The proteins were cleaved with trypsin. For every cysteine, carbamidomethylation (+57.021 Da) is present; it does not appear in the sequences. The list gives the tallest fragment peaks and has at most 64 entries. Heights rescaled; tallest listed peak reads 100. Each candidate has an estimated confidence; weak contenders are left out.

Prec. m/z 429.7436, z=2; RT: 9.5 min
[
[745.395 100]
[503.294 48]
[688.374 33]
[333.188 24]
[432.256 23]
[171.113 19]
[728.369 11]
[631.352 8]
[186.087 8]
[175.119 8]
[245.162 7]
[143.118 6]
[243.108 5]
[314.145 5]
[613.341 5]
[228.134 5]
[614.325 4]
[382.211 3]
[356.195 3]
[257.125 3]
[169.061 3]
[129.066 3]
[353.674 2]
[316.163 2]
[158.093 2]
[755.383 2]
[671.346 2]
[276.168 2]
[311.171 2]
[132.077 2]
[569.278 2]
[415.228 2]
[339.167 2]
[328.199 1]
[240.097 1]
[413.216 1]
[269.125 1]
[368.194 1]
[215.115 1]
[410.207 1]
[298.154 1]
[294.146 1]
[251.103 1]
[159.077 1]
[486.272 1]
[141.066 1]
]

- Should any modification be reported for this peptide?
  No, none.

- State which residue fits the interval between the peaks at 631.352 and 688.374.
  The gap is 57.022, which matches glycine (G), residue mass 57.021.

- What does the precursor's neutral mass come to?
  857.473 Da, the result of (m/z minus 1.00728) times 2.

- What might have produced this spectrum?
  LGGQAVGTR, 99%

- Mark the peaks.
  y8: 745.395
y5: 503.294
y7: 688.374
y3: 333.188
y4: 432.256
b2: 171.113
y8-NH3: 728.369
y6: 631.352
internal GQ: 186.087
y1: 175.119
a2: 143.118
internal GGQ: 243.108
internal GGQA: 314.145
y6-H2O: 613.341
b3: 228.134
y6-NH3: 614.325
b4: 356.195
internal GQA: 257.125
y3-NH3: 316.163
y1-NH3: 158.093
y7-NH3: 671.346
y2: 276.168
y4-NH3: 415.228
b4-NH3: 339.167
a4: 328.199
b5-NH3: 410.207
internal GT: 159.077
y5-NH3: 486.272
internal GT-H2O: 141.066

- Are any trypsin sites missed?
  Zero.

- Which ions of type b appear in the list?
  b2, b3 and b4.

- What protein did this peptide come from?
  Laminin subunit alpha-5 (LAMA5, O15230), residues 2250 to 2258.

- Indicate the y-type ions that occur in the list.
  y1, y2, y3, y4, y5, y6, y7 and y8.